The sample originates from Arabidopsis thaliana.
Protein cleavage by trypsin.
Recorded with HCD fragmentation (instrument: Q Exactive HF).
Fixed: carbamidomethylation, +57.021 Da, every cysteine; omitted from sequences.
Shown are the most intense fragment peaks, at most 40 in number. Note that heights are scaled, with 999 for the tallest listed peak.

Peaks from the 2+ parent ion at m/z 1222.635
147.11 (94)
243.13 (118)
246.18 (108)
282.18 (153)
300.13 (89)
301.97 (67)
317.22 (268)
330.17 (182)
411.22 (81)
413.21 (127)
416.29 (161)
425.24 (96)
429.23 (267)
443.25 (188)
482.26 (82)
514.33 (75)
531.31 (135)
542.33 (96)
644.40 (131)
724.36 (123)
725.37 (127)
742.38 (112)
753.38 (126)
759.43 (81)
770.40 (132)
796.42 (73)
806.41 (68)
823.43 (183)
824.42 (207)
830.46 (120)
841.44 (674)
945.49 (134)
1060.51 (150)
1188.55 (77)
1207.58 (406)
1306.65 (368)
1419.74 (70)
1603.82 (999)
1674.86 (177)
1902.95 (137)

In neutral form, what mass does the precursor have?
It is 2443.255 Da, since (m/z − 1.00728) × 2 gives that value.

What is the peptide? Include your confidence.
VSLELGGNAPSIVFDDADLDVAVK
Estimated confidence: very high, 99%

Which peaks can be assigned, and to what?
147.11 is y(1), 246.18 is y(2), 317.22 is y(3), 416.29 is y(4), 531.31 is y(5), 644.40 is y(6), 759.43 is y(7), 830.46 is y(8), 945.49 is y(9), 1060.51 is y(10), 1207.58 is y(11), 1306.65 is y(12), 1419.74 is y(13), 1603.82 is y(15), 1674.86 is y(16), 1902.95 is y(19), 429.23 is b(4), 770.40 is b(8), 841.44 is b(9), 282.18 is b(3)-18, 411.22 is b(4)-18, 753.38 is b(8)-17, 823.43 is b(9)-18, 824.42 is b(9)-17, 243.13 is internal-LE, 300.13 is internal-GGNA, 330.17 is internal-SLE, 443.25 is internal-SLEL

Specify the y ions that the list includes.
y1, y2, y3, y4, y5, y6, y7, y8, y9, y10, y11, y12, y13, y15, y16 and y19.

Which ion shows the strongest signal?
Peak at m/z 1603.82, assigned y(15): the last 15 residues (PSIVFDDADLDVAVK), charge 1+.